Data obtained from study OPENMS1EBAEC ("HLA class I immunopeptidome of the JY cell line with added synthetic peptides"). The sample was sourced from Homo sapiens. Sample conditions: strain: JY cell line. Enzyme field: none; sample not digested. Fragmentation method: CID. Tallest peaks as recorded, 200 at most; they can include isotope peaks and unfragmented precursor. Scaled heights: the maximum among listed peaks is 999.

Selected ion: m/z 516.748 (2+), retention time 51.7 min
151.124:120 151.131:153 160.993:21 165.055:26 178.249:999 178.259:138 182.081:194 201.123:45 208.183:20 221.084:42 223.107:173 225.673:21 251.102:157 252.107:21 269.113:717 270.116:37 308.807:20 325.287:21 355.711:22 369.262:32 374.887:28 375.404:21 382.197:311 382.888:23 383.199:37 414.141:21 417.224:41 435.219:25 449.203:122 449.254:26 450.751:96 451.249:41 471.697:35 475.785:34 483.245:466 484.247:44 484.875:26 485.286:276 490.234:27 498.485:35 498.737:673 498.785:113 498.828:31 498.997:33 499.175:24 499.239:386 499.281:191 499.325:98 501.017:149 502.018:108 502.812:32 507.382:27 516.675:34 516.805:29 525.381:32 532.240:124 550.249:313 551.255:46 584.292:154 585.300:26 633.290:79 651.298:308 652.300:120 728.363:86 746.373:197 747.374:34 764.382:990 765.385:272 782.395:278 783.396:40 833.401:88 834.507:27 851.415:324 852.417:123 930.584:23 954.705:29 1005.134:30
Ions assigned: 182.081 (y1) | 201.123 (int. IS) | 223.107 (a2) | 251.102 (b2) | 252.107 (b2 isotope) | 269.113 (y2) | 270.116 (y2 isotope) | 382.197 (y3) | 383.199 (y3 isotope) | 449.203 (b4) | 483.245 (y4) | 484.247 (y4 isotope) | 532.240 (b5-H2O) | 550.249 (b5) | 551.255 (b5 isotope) | 584.292 (y5) | 585.300 (y5 isotope) | 633.290 (b6-H2O) | 651.298 (b6) | 652.300 (b6 isotope) | 746.373 (b7-H2O) | 747.374 (b7-H2O isotope) | 764.382 (b7) | 765.385 (b7 isotope) | 782.395 (y7) | 783.396 (y7 isotope) | 833.401 (b8-H2O) | 851.415 (b8) | 852.417 (b8 isotope)
Best hit: SYPTTTISY
Match probability: 99%
PTMs: none
Formula: C47H69N9O17
Calculated mass: 1031.4811 Da
Explained intensity: 56%
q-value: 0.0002
Protein's organism: Homo sapiens
Neutral mass: 1031.481 Da
Order not shown by the fragments: S1-Y2, P3-T4